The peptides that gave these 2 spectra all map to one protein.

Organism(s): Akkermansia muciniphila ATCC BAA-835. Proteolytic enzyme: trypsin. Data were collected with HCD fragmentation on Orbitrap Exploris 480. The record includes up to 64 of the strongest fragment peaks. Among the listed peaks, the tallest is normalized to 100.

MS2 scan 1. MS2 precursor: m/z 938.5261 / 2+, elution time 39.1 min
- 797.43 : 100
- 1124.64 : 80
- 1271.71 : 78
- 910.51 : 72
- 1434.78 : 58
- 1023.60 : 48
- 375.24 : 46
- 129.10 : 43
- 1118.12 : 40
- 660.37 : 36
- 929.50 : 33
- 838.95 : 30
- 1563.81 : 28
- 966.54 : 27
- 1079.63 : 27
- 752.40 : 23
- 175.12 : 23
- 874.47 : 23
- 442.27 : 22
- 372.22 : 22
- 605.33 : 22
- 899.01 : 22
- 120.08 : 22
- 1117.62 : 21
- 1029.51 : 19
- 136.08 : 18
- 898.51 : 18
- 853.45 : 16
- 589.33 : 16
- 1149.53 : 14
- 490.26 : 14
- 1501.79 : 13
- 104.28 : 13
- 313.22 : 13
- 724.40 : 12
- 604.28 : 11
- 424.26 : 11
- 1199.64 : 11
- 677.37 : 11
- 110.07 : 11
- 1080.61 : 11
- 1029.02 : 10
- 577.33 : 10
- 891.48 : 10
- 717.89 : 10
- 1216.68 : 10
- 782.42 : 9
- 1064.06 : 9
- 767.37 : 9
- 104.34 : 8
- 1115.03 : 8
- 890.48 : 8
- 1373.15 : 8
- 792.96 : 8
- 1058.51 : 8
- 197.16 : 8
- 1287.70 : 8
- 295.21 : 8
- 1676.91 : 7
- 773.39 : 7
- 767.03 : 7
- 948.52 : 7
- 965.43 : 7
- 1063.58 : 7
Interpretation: KALEYFTLIHAVDSLR
P(correct): 99%
Not ruled out: none
Peak labels: 110.07 [immonium H]; 120.08 [immonium F]; 136.08 [immonium Y]; 175.12 [y1]; 295.21 [b3-H2O]; 313.22 [b3]; 375.24 [y3]; 424.26 [b4-H2O]; 442.27 [b4]; 490.26 [y4]; 577.33 [a5]; 589.33 [y5]; 605.33 [b5]; 660.37 [y6]; 717.89 [y12 2+]; 724.40 [a6]; 752.40 [b6]; 782.42 [y13 2+]; 797.43 [y7]; 838.95 [y14 2+]; 853.45 [b7]; 874.47 [y15 2+]; 910.51 [y8]; 948.52 [b8-H2O]; 966.54 [b8]; 1023.60 [y9]; 1124.64 [y10]; 1199.64 [b10-NH3]; 1216.68 [b10]; 1271.71 [y11]; 1287.70 [b11]; 1434.78 [y12]; 1563.81 [y13]; 1676.91 [y14]

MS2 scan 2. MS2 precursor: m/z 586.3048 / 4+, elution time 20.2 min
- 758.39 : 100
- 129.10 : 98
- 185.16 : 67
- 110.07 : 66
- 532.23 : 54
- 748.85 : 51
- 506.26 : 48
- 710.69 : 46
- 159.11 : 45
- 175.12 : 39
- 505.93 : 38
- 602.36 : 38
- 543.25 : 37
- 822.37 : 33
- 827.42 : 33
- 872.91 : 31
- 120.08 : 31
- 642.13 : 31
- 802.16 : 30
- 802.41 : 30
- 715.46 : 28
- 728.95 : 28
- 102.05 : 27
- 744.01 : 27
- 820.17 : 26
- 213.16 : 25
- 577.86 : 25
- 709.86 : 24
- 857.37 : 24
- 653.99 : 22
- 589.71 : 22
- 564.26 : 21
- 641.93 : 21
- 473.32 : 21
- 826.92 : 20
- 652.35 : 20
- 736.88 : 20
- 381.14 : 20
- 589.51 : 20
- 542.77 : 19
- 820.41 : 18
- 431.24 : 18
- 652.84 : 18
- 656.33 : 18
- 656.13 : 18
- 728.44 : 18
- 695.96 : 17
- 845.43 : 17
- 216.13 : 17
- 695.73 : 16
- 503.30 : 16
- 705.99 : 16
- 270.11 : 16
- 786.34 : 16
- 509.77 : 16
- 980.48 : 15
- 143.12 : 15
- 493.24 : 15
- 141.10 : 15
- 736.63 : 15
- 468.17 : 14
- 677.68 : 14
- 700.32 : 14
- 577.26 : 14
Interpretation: LVAVSKTFPAEDVKACHDAGQR
P(correct): 99%
Not ruled out: none
Peak labels: 102.05 [immonium E]; 110.07 [immonium H]; 120.08 [immonium F]; 175.12 [y1]; 185.16 [a2]; 213.16 [b2]; 431.24 [y4]; 493.24 [y9 2+]; 542.77 [y10 2+]; 653.99 [y18 3+]; 700.32 [y13 2+]; 710.69 [y20 3+]; 748.85 [y14 2+]; 786.34 [y7]; 822.37 [y15 2+]; 857.37 [y8]; 872.91 [y16 2+]; 980.48 [y18 2+]

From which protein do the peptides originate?
Pyridoxal phosphate homeostasis protein (Amuc_1763, B2UMM5).

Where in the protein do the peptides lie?
LVAVSKTFPAEDVKACHDAGQR (30-51), KALEYFTLIHAVDSLR (87-102).

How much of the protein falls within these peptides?
The covered part amounts to 38 of 231 residues (16%).